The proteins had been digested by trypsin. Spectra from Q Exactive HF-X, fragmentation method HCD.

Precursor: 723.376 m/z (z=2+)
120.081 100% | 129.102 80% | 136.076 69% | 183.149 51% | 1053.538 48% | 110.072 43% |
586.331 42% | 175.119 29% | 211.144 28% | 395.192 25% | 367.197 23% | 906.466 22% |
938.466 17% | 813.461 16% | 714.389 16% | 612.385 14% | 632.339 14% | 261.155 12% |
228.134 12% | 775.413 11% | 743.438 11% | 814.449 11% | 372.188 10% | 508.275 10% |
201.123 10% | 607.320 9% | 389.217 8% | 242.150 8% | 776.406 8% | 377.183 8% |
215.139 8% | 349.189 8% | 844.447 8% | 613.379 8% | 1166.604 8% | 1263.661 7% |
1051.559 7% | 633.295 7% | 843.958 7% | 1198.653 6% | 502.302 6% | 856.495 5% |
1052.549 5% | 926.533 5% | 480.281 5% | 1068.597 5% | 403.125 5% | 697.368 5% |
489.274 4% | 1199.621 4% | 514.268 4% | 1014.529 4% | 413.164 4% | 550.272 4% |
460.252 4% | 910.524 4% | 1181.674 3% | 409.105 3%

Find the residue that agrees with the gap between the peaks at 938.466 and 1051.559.
The spacing comes out at 113.093. That corresponds to leucine or isoleucine (L/I), residue mass 113.084.

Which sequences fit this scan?
  [Gln->pyro-Glu]-QPSVIYSWIQNK - confident

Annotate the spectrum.
129.102 [y1-H2O], 136.076 [immonium Y], 395.192 [b4], 367.197 [a4], 938.466 [y7], 261.155 [y2], 775.413 [y6], 372.188 [y3-NH3], 508.275 [b5], 389.217 [y3], 377.183 [b4-H2O], 1051.559 [y8], 502.302 [y4], 480.281 [a5]

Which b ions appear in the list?
b4 and b5.